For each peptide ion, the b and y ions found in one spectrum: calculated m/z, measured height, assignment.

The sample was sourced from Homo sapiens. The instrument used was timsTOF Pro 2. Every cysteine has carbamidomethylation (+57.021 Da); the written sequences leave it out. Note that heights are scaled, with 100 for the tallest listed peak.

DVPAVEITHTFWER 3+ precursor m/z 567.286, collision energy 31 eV
[
438.2116 = 42 y6 2+
490.2408 = 80 y3
545.2775 = 72 y8 2+
609.7988 = 100 y9 2+
637.3093 = 33 y4
659.3329 = 91 y10 2+
694.8515 = 80 y11 2+
738.3569 = 62 y5
743.3779 = 73 y12 2+
875.4159 = 56 y6
976.4636 = 66 y7
1089.5476 = 35 y8
1218.5902 = 22 y9
]

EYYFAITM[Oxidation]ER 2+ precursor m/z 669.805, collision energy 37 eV
[
293.1132 = 60 b2
451.1969 = 36 y3
456.1765 = 68 b3
552.2446 = 44 y4
603.2449 = 61 b4
665.3287 = 100 y5
674.2820 = 54 b5
736.3658 = 61 y6
883.4342 = 67 y7
1046.4976 = 92 y8
]

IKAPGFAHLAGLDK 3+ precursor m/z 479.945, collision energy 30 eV
[
242.1863 = 42 b2
262.1397 = 100 y2
313.2234 = 22 b3
375.2238 = 32 y3
377.2163 = 48 y7 2+
432.2453 = 43 y4
486.2691 = 63 y9 2+
503.2824 = 41 y5
563.3062 = 79 y11 2+
598.8248 = 54 y12 2+
616.3665 = 46 y6
662.8723 = 37 y13 2+
685.4032 = 26 b7
753.4254 = 66 y7
822.4621 = 36 b8
824.4625 = 22 y8
935.5461 = 26 b9
971.5309 = 22 y9
1028.5524 = 23 y10
1125.6051 = 36 y11
1196.6422 = 33 y12
]

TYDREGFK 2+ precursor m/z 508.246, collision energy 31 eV
[
665.2889 = 33 b5
722.3104 = 72 b6
751.3734 = 96 y6
869.3788 = 58 b7
914.4366 = 100 y7
]

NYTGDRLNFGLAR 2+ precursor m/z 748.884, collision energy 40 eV
[
379.1612 = 71 b3
416.2616 = 76 y4
677.3729 = 100 y6
707.3107 = 52 b6
790.4570 = 46 y7
820.3948 = 73 b7
934.4377 = 54 b8
946.5581 = 67 y8
1138.5276 = 22 b10
1251.6117 = 24 b11
1322.6488 = 49 b12
]

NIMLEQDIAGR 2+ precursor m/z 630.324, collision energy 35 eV
[
228.1343 = 37 b2
303.1775 = 23 y3
359.1747 = 40 b3
416.2616 = 62 y4
531.2885 = 37 y5
601.3014 = 53 b5
659.3471 = 84 y6
788.3897 = 56 y7
901.4738 = 51 y8
1032.5143 = 100 y9
]

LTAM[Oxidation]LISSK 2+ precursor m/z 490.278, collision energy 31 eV
[
434.2609 = 63 y4
546.2956 = 54 b5
547.3450 = 100 y5
659.3796 = 72 b6
694.3804 = 64 y6
746.4117 = 85 b7
765.4175 = 34 y7
866.4652 = 65 y8
]

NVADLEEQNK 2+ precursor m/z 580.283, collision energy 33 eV
[
400.1827 = 58 b4
518.2569 = 98 y4
642.3093 = 46 b6
647.2995 = 46 y5
760.3835 = 25 y6
875.4105 = 100 y7
946.4476 = 70 y8
1013.4534 = 7 b9
]

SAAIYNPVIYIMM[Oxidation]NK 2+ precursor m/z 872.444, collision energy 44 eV
[
343.1976 = 54 b4
506.2609 = 100 b5
539.2316 = 34 y4
620.3038 = 73 b6
652.3157 = 42 y5
815.3790 = 51 y6
928.4631 = 37 y7
929.5091 = 23 b9
1027.5315 = 48 y8
1092.5724 = 48 b10
1124.5842 = 92 y9
1238.6272 = 61 y10
1401.6906 = 48 y11
]

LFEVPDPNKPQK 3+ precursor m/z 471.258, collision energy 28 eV
[
261.1598 = 60 b2
356.2110 = 83 y6 2+
372.2242 = 72 y3
413.7245 = 86 y7 2+
462.2509 = 70 y8 2+
489.2708 = 35 b4
500.3191 = 48 y4
511.7851 = 100 y9 2+
614.3621 = 25 y5
649.8406 = 57 y11 2+
711.4148 = 79 y6
826.4418 = 50 y7
923.4945 = 7 y8
1022.5629 = 52 y9
]